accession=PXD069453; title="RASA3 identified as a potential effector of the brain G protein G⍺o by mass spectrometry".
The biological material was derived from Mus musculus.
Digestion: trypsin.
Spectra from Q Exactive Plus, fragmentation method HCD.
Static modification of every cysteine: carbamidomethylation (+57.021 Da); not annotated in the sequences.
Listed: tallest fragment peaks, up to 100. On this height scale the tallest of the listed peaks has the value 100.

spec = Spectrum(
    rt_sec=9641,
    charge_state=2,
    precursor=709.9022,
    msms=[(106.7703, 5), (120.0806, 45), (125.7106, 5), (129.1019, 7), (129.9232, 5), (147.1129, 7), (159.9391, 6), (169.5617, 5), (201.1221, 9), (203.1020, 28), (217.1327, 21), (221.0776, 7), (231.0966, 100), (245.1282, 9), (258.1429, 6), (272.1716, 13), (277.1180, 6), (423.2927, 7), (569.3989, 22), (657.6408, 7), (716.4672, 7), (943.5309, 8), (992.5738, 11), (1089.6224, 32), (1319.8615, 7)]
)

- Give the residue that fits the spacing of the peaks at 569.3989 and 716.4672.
  Peak-to-peak difference 147.0683; matches phenylalanine (F), residue mass 147.0684.

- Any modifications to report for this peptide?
  No, none.

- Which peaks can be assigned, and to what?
  y1 (147.1129) | y5 (569.3989) | y6 (716.4672) | y8 (992.5738) | y9 (1089.6224) | b2 (231.0966) | y1-H2O (129.1019) | a2 (203.1020) | int. PF-CO (217.1327) | int. PF (245.1282) | int. FE (277.1180) | int. PLLV (423.2927) | imm F (120.0806)

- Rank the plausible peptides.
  {"TEVPFEFPLLVK": "99%"}

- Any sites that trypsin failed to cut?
  No missed sites.